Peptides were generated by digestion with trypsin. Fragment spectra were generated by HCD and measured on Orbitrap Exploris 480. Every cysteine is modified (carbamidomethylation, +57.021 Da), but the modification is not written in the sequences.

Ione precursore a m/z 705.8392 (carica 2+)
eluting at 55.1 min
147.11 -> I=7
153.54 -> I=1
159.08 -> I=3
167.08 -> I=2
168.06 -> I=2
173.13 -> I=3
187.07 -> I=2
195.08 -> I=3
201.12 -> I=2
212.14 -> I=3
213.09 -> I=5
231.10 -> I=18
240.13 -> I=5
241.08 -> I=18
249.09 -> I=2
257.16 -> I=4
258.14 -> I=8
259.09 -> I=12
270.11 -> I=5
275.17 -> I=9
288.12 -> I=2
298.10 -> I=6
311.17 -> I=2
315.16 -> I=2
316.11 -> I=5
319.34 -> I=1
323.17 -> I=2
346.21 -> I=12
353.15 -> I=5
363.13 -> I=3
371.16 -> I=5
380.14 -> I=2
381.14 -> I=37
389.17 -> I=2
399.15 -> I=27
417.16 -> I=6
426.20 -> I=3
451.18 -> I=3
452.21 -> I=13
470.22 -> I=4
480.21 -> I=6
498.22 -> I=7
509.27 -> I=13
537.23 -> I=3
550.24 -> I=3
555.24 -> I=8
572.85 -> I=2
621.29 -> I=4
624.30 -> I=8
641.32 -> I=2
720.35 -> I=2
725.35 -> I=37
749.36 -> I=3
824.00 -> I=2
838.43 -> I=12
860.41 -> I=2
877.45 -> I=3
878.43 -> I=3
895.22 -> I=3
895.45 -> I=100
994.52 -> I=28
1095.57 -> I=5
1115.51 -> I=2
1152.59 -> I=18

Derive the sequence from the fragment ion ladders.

The precursor has m/z 705.8392 and charge 2+, which gives a neutral mass of 1409.664 Da.

y fragments, read from the C-terminus, starting with one water and one proton (19.018):
y1 147.11: +128.09 = K
y2 275.17: +128.06 = Q
y3 346.21: +71.04 = A
y4 509.27: +163.06 = Y
y5 624.30: +115.03 = D
y6 725.35: +101.05 = T
y7 838.43: +113.08 = L/I
y8 895.45: +57.02 = G
y9 994.52: +99.07 = V
y10 1095.57: +101.05 = T
y11 1152.59: +57.02 = G
From the last y ion to the intact peptide (MH+): 258.08 = a gap consistent with E + E

b series, N-terminal end first, starting from the mass of a proton (1.007):
b2 259.09: +258.08 = a gap consistent with E + E
b3 316.11: +57.02 = G
b4 417.16: +101.05 = T

These steps get as far as [258.08 Da]GTVGLTDYAQK, leaving the gaps open. L = Leu or Ile.

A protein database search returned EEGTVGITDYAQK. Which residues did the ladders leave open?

EE weighs 258.085, for the gap of 258.08.
The peptide's calculated mass is 1409.667 Da.

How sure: confident, 99%
Annotated peaks:
ion	m/z
y1+	147.11
int GT	159.08
int TV-CO	173.13
int EG	187.07
int TV	201.12
a2+	231.10
b2-H2O+	241.08
y2-H2O+	257.16
y2-NH3+	258.14
b2+	259.09
y2+	275.17
a3+	288.12
b3-H2O+	298.10
int GTVG	315.16
b3+	316.11
y3+	346.21
int TDY	380.14
a4+	389.17
b4-H2O+	399.15
b4+	417.16
int TDYA	451.18
b5-H2O+	498.22
y4+	509.27
b6-H2O+	555.24
y5+	624.30
y12++	641.32
y6+	725.35
y7+	838.43
y8-H2O+	877.45
y8-NH3+	878.43
y8+	895.45
y9+	994.52
y10+	1095.57
y11+	1152.59